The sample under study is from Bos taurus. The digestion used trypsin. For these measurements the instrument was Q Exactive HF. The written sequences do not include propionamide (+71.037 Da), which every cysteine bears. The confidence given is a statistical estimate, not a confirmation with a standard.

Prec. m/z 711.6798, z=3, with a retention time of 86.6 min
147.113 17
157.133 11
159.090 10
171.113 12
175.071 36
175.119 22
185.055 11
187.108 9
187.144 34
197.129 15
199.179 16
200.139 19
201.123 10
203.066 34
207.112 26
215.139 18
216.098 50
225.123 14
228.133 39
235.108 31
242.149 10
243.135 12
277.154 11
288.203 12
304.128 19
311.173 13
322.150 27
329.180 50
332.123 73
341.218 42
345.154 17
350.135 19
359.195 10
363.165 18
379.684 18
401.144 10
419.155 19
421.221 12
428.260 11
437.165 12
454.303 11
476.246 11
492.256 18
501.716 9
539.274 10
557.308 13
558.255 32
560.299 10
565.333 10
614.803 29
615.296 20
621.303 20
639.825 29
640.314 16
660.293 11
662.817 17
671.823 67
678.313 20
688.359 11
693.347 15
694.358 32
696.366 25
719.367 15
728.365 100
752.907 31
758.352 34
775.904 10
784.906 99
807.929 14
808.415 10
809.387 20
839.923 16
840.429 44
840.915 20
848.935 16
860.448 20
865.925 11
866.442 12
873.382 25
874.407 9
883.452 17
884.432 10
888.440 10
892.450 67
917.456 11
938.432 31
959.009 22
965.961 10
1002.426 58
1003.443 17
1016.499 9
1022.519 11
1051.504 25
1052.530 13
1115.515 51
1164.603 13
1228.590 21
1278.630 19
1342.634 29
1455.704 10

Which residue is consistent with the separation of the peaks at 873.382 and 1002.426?
The residue matching the gap of 129.044 is glutamate (E), residue mass 129.043.

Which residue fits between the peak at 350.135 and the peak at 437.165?
The gap equals 87.030 and corresponds to serine (S), which has a residue mass of 87.032.

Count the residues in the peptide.
Length: 18 residues.

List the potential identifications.
DSFSQLINLLEDHEAVRM[Oxidation]
Confidence: firm, 99%

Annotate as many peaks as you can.
int(AV) 171.113 | a2 175.071 | b2-H2O 185.055 | int(IN-CO) 200.139 | b2 203.066 | int(SF-CO) 207.112 | int(LE-CO) 215.139 | int(SQ) 216.098 | int(LE-H2O) 225.123 | int(IN) 228.133 | int(SF) 235.108 | int(QL) 242.149 | int(LE) 243.135 | y2 322.150 | int(SQL) 329.180 | b3-H2O 332.123 | int(LIN) 341.218 | int(FSQ-H2O) 345.154 | b3 350.135 | int(FSQ) 363.165 | y6^2+ 379.684 | b4-H2O 419.155 | y3 421.221 | y4-CH4SO 428.260 | b4 437.165 | int(LINL) 454.303 | int(FSQL) 476.246 | y4 492.256 | y8^2+ 501.716 | y9^2+ 558.255 | y10^2+ 614.803 | y5 621.303 | y11-CH4SO^2+ 639.825 | b6-H2O 660.293 | y11-H2O^2+ 662.817 | y11^2+ 671.823 | b6 678.313 | y6-CH4SO 694.358 | y12-CH4SO^2+ 696.366 | y12-H2O^2+ 719.367 | y12^2+ 728.365 | y13-CH4SO^2+ 752.907 | y6 758.352 | y13-H2O^2+ 775.904 | y13^2+ 784.906 | y7-CH4SO 809.387 | y14-H2O^2+ 839.923 | y14-NH3^2+ 840.429 | y14^2+ 848.935 | y15-CH4SO^2+ 860.448 | y7 873.382 | y15-H2O^2+ 883.452 | y15^2+ 892.450 | y8-CH4SO 938.432 | y8 1002.426 | y9 1115.515 | y10-CH4SO 1164.603 | y10 1228.590 | y11-CH4SO 1278.630 | y11 1342.634 | y12 1455.704

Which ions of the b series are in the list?
b2, b3, b4 and b6.